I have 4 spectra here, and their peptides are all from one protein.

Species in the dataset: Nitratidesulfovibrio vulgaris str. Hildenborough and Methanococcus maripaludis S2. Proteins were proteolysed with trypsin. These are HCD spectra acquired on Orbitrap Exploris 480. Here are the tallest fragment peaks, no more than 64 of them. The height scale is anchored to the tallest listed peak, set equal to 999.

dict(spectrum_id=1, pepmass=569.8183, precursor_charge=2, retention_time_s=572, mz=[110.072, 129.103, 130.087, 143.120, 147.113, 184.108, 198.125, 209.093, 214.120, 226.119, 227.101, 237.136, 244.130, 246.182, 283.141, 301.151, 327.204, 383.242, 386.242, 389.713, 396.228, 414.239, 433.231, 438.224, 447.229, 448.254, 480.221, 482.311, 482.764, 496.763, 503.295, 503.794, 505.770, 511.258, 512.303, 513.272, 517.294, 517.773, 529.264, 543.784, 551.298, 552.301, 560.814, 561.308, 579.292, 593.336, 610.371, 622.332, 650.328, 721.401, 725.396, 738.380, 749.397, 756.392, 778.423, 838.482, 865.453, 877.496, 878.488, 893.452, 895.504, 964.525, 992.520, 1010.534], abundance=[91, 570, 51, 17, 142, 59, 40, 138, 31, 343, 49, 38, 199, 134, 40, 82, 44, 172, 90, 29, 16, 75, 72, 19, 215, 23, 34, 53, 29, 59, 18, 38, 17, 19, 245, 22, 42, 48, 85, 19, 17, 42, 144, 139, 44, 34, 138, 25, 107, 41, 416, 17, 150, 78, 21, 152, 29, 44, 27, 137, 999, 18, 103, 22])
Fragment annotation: 147.113 y1; 246.182 y2; 383.242 y3; 482.311 y4; 610.371 y5; 725.396 y6; 838.482 y7; 895.504 y8; 448.254 y8++; 512.303 y9++; 244.130 b2; 301.151 b3; 414.239 b4; 529.264 b5; 756.392 b7; 893.452 b8; 447.229 b8++; 992.520 b9; 496.763 b9++; 129.103 y1-H2O; 130.087 y1-NH3; 877.496 y8-H2O; 503.295 y9-H2O++; 503.794 y9-NH3++; 226.119 b2-H2O; 227.101 b2-NH3; 283.141 b3-H2O; 396.228 b4-H2O; 511.258 b5-H2O; 738.380 b7-H2O; 438.224 b8-H2O++; 386.242 a4; 865.453 a8; 964.525 a9; 560.814 p-H2O++; 561.308 p-NH3++; 237.136 VH internal; 480.221 DQVH internal; 110.072 immonium H
Candidates, best first:
#1 DKGIDQVHVK, 0.99

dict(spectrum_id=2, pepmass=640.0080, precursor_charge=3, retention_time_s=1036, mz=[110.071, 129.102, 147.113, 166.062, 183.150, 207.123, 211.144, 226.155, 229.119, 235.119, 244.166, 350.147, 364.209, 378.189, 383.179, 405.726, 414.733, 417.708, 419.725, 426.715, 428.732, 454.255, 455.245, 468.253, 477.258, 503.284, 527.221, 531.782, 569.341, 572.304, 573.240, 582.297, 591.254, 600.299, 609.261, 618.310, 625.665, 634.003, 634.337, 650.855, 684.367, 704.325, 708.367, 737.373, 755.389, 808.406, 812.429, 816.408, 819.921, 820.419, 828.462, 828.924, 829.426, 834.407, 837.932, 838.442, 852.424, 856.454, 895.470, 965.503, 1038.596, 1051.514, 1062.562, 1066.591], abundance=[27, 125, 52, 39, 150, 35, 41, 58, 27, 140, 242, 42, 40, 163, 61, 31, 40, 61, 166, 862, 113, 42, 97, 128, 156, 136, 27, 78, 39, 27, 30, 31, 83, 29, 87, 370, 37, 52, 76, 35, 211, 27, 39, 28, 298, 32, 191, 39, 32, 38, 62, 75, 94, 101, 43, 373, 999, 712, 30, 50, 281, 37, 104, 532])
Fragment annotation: 147.113 y1; 244.166 y2; 503.284 y5; 618.310 y6; 378.189 y7++; 852.424 y8; 426.715 y8++; 965.503 y9; 1062.562 y10; 531.782 y10++; 569.341 b5; 684.367 b6; 856.454 b8; 428.732 b8++; 477.258 b9++; 1066.591 b10; 650.855 b12++; 708.367 b13++; 837.932 b16++; 129.102 y1-H2O; 226.155 y2-H2O; 600.299 y6-H2O; 834.407 y8-H2O; 417.708 y8-H2O++; 838.442 b8-H2O; 419.725 b8-H2O++; 468.253 b9-H2O++; 828.924 b16-H2O++; 828.462 a8; 1038.596 a10; 634.003 p-H2O+++; 634.337 p-NH3+++; 183.150 PI-CO internal; 207.123 PH-CO internal; 211.144 PI internal; 235.119 PH internal; 350.147 PHD internal; 609.261 PHDGTT internal; 110.071 immonium H; 829.426 b16-H2O++ isotope
Candidates, best first:
#1 IGRIEDATPIPHDGTTPK, 0.99

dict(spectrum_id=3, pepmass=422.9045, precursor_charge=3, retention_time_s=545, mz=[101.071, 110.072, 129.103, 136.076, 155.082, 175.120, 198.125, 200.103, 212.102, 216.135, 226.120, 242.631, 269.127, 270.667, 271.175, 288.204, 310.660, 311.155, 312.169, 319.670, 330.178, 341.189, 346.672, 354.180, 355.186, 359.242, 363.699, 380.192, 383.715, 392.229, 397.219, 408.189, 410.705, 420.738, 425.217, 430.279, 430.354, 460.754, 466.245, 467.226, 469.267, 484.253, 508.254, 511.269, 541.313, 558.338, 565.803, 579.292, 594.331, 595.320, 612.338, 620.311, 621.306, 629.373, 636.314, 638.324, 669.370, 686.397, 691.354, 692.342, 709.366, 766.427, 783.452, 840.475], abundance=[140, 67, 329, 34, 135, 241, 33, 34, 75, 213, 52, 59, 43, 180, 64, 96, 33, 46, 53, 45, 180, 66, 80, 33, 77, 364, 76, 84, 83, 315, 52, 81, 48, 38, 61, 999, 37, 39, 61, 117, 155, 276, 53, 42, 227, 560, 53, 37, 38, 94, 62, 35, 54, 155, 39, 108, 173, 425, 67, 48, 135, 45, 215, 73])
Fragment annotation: 175.120 y1; 288.204 y2; 359.242 y3; 430.279 y4; 558.338 y5; 629.373 y6; 686.397 y7; 783.452 y8; 392.229 y8++; 840.475 y9; 420.738 y9++; 469.267 y10++; 216.135 b2; 330.178 b3; 484.253 b5; 242.631 b5++; 638.324 b7; 319.670 b7++; 709.366 b8; 355.186 b8++; 271.175 y2-NH3; 541.313 y5-NH3; 669.370 y7-NH3; 766.427 y8-NH3; 383.715 y8-NH3++; 460.754 y10-NH3++; 198.125 b2-H2O; 312.169 b3-H2O; 466.245 b5-H2O; 467.226 b5-NH3; 621.306 b7-NH3; 310.660 b7-H2O++; 311.155 b7-NH3++; 691.354 b8-H2O; 692.342 b8-NH3; 346.672 b8-NH3++; 410.705 b9-NH3++; 155.082 PG internal; 200.103 AQ internal; 212.102 NP internal; 226.120 PGA internal; 269.127 NPG internal; 354.180 PGAQ internal; 380.192 PGPGA internal; 397.219 KNPG internal; 425.217 PGAQA internal; 508.254 PGPGAQ internal; 101.071 immonium Q
Candidates, best first:
#1 SKNPGPGAQAAIR, 0.90
#2 KSNPGPGAQAAIR, 0.10
These differ by one swap of neighbours.

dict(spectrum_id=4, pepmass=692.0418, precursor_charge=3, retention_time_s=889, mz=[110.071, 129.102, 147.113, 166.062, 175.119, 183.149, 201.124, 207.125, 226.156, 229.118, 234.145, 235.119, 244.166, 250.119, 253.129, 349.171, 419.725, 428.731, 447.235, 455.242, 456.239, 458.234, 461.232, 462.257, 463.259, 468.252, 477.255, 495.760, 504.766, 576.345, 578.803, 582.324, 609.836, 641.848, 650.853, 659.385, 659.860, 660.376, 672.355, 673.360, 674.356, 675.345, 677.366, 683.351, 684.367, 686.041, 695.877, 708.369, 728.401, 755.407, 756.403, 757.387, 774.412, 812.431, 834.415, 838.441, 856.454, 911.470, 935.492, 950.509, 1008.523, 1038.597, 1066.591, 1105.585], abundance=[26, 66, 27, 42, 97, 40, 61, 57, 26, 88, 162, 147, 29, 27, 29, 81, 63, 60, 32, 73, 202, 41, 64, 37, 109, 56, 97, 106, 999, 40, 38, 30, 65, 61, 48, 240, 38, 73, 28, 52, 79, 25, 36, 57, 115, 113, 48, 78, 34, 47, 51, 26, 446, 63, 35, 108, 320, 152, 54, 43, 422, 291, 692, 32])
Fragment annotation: 175.119 y1; 659.385 y6; 774.412 y7; 911.470 y8; 456.239 y8++; 1008.523 y9; 504.766 y9++; 609.836 y11++; 695.877 y13++; 684.367 b6; 755.407 b7; 856.454 b8; 428.731 b8++; 477.255 b9++; 1066.591 b10; 582.324 b11++; 650.853 b12++; 708.369 b13++; 950.509 b18++; 756.403 y7-H2O; 757.387 y7-NH3; 447.235 y8-H2O++; 495.760 y9-H2O++; 838.441 b8-H2O; 419.725 b8-H2O++; 935.492 b9-H2O; 468.252 b9-H2O++; 641.848 b12-H2O++; 1038.597 a10; 686.041 p-H2O+++; 207.125 PH-CO internal; 226.156 PK internal; 235.119 PH internal; 110.071 immonium H
Candidates, best first:
#1 IGRIEDATPIPHDGTTPKR, 0.99

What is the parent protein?
Small ribosomal subunit protein uS11 (rps11, Q6LXM9, Methanococcus maripaludis).

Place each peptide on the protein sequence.
DKGIDQVHVK (64-73), SKNPGPGAQAAIR (82-94), IGRIEDATPIPHDGTTPK (103-120), IGRIEDATPIPHDGTTPKR (103-121).

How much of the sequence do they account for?
Covered: 42 of 124 residues = 34%.